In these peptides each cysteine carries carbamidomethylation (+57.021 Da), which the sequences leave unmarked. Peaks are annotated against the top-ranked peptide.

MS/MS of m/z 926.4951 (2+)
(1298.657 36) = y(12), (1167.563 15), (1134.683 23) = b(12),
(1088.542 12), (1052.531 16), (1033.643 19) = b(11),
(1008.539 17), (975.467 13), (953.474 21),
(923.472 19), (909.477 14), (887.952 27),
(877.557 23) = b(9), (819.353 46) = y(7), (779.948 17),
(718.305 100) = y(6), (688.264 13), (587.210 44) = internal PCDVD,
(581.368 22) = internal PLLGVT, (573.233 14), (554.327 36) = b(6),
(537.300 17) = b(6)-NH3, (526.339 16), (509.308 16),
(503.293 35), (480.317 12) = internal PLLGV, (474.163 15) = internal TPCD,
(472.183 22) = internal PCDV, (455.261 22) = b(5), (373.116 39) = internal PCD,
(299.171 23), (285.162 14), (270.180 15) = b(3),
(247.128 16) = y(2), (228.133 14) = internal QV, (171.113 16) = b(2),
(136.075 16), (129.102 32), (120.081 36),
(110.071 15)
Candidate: GLVGQVPLLGVTPCDVDL
Confidence: very high
Modified residues: only the fixed ones
Theoretical neutral mass: 1850.9812 Da
Residues the ladder does not order: G1-L2, G4-Q5, P7-L9, G10-V11, P13-V16, D17-L18

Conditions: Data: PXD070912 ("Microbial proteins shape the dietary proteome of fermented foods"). Sample conditions: material: tempeh; extract: SDS lysate, S-Trap tryptic peptides. Protease for the digest: trypsin. MS instrument: Orbitrap Exploris 480 | fragmentation: HCD.